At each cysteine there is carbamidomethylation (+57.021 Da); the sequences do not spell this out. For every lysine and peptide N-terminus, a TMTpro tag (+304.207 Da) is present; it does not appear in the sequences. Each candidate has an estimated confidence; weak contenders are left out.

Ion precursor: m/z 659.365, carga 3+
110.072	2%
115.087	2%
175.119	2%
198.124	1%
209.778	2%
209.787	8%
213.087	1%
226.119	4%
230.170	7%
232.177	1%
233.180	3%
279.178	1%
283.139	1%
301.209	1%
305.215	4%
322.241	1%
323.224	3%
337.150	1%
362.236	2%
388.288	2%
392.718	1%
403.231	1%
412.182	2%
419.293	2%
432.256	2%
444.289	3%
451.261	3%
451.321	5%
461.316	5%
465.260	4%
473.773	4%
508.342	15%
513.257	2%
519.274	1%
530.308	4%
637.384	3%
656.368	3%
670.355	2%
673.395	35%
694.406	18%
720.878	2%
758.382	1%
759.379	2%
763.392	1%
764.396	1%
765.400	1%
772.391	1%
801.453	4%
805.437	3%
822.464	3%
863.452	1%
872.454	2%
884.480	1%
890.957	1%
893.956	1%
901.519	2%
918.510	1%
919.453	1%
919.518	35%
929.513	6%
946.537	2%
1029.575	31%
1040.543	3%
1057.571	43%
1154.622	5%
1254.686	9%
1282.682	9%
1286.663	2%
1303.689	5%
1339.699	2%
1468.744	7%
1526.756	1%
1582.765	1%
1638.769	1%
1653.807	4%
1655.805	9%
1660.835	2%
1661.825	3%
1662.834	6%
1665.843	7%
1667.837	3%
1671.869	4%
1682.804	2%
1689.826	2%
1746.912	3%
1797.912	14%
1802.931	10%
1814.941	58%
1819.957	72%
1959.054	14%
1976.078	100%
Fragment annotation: y1 (451.321), y2 (508.342), y3 (637.384), y4 (694.406), y5 (822.464), y6 (919.518), y9 (1303.689), b1 (461.316), b3 (673.395), b4 (801.453), b5 (929.513), b5 2+ (465.260), b6 (1057.571), b7 (1154.622), b8 (1282.682), b9 (1339.699), b9 2+ (670.355), b10 (1468.744), b11 2+ (763.392), y5-NH3 (805.437), y6-H2O 2+ (451.261), y9-NH3 (1286.663), b3-NH3 (656.368), b4-NH3 2+ (392.718), b6-NH3 (1040.543), a5 (901.519), a6 (1029.575), a8 (1254.686), p (1976.078), PQG internal (283.139), PQGE internal (412.182), cleaved tag (305.215)
Likeliest peptide: RPDQQQPQGEGK (confidence 99%)
Mods: only the fixed ones
Theoretical neutral mass: 1975.0732 Da
Share of listed intensity explained: 55%
Bond coverage: 10 of 11
Residues the ladder does not order: P2-D3

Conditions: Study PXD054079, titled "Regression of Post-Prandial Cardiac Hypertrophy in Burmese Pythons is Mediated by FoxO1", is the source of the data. Taxon: Python bivittatus. Experimental condition: material: heart ventricle tissue; mixed: pooled feeding timepoints (TMT multiplex). For digestion, trypsin was used. Data were collected on Q Exactive HF-X. Multiply charged fragments may be listed at their singly charged m/z, since the data were charge-deconvoluted.